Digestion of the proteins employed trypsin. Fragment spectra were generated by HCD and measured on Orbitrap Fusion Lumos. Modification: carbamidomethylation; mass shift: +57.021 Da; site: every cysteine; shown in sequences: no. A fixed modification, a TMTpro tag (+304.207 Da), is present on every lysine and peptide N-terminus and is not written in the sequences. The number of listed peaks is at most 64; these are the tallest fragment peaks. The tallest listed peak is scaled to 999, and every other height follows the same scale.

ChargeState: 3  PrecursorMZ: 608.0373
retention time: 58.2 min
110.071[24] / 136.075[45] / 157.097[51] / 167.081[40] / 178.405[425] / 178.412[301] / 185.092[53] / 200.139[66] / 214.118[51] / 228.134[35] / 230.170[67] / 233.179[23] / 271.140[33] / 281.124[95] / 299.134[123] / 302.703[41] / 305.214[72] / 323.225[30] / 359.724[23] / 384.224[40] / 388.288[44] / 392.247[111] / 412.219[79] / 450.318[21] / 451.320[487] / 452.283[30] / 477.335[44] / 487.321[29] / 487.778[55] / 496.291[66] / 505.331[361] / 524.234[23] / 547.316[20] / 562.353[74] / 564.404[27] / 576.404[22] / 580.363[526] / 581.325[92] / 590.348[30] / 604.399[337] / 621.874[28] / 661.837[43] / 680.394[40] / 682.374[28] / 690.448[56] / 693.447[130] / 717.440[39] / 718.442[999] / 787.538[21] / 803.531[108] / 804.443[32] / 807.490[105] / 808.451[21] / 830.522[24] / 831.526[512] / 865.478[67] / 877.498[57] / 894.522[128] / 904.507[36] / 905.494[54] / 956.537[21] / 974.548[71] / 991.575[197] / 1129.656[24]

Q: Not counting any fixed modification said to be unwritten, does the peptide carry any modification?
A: No, nothing to report.

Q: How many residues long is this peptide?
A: 11 residues in total.

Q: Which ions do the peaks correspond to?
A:
451.320 → y1 +K
580.363 → y2 +E
693.447 → y3 +L
807.490 → y4 +N
894.522 → y5 +S
991.575 → y6 +P
496.291 → y6++
392.247 → b1 +S
505.331 → b2 +I
604.399 → b3 +V
718.442 → b4 +N
831.526 → b5 +L
1129.656 → b8 +PSN
562.353 → y2-H2O
877.498 → y5-NH3
974.548 → y6-NH3
487.778 → y6-NH3++
487.321 → b2-H2O
477.335 → a2
576.404 → a3
690.448 → a4
803.531 → a5
157.097 → PS-CO internal
167.081 → PS-H2O internal
185.092 → PS internal
200.139 → NL-CO internal
214.118 → VN internal
228.134 → NL internal
281.124 → PSN-H2O internal
299.134 → PSN internal
412.219 → NLPS internal
305.214 → tag ion

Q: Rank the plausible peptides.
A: SIVNLPSNLEK (prob. 0.99)

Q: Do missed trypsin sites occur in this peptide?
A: Missed cleavages: none.

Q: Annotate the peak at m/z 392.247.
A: The identity of the m/z 392.247 peak is b1: the first residue (S), charge 1+.